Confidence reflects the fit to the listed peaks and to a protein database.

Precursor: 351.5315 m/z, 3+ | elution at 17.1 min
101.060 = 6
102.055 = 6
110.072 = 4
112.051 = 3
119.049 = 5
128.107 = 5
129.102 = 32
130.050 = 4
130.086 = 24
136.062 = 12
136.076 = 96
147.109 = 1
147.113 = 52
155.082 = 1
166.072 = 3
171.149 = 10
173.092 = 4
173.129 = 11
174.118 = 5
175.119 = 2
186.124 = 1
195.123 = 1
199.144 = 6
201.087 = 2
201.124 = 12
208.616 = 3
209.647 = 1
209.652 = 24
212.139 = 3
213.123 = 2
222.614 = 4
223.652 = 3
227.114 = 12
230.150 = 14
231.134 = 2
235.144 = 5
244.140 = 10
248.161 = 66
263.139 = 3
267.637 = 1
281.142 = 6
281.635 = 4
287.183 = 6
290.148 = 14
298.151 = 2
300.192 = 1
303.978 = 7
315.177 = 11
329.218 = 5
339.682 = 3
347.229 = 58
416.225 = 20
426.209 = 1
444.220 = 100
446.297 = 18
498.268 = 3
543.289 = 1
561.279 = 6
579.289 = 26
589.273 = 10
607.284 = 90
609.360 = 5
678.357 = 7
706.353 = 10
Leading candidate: SRAEYVVTK (confidence 99%)
PTMs: none; Formula: C46H77N13O15; Precursor mass error: +6.1 ppm; Share of listed intensity explained: 86%; Cleavages seen: 7 of 8; Taxon: Mus musculus; Measured neutral mass: 1051.573 Da
Peak labels:
- imm(E), 102.055
- y1-H2O, 129.102
- y1-NH3, 130.086
- imm(Y), 136.076
- y1, 147.113
- internal-VV-CO, 171.149
- internal-AE-CO, 173.092
- internal-VT-CO, 173.129
- y3^2, 174.118
- internal-VV, 199.144
- internal-AE, 201.087
- internal-VT, 201.124
- b4^2, 222.614
- y4^2, 223.652
- b2-NH3, 227.114
- y2-H2O, 230.150
- y2-NH3, 231.134
- internal-YV-CO, 235.144
- b2, 244.140
- y2, 248.161
- internal-YV, 263.139
- a3, 287.183
- b3-NH3, 298.151
- internal-VVT, 300.192
- b3, 315.177
- y3-H2O, 329.218
- y3, 347.229
- a4, 416.225
- b4-H2O, 426.209
- b4, 444.220
- y4, 446.297
- a5, 579.289
- b5-H2O, 589.273
- b5, 607.284
- y5, 609.360
- a6, 678.357
- b6, 706.353

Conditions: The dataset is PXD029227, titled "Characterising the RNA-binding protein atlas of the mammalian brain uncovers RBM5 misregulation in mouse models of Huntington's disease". The sample originates from Mus musculus. Sample conditions: material: brain hemisphere dissociated cells; genotype: wild type (R6/2 littermate); treatment: not cross-linked; extract: oligo(dT) pull-down of RNA-bound peptides; method: Q Exactive HF, C18 nanoLC, DDA. The protease used was trypsin. Fragment ions were generated by HCD.